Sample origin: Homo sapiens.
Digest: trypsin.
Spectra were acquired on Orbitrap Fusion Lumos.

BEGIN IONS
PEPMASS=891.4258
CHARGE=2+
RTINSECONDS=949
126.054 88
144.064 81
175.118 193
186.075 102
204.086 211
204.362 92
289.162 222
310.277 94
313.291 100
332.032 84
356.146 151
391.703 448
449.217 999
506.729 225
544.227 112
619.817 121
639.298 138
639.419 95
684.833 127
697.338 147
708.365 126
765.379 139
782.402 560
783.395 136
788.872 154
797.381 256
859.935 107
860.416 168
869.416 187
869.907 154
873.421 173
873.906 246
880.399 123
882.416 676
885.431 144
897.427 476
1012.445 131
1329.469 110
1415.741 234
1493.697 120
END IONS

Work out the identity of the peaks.
175.118 is y(1) | 289.162 is y(2) | 356.146 is PEE internal | 449.217 is y(7) 2+ | 506.729 is y(8) 2+ | 544.227 is b(5) | 619.817 is y(10) 2+ | 639.298 is b(6)-H2O | 697.338 is PEELLN[Deamidated] internal | 765.379 is y(6)-NH3 | 782.402 is y(6) | 788.872 is y(13)-NH3 2+ | 797.381 is y(13) 2+ | 880.399 is y(7)-NH3 | 882.416 is p-H2O 2+ | 885.431 is b(8) | 897.427 is y(7) | 1012.445 is y(8) | 1493.697 is b(13)

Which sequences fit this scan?
TSPEELLN[Deamidated]DHARENR (prob. 0.99)

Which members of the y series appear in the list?
y1, y2, y6, y7, y8, y10 and y13.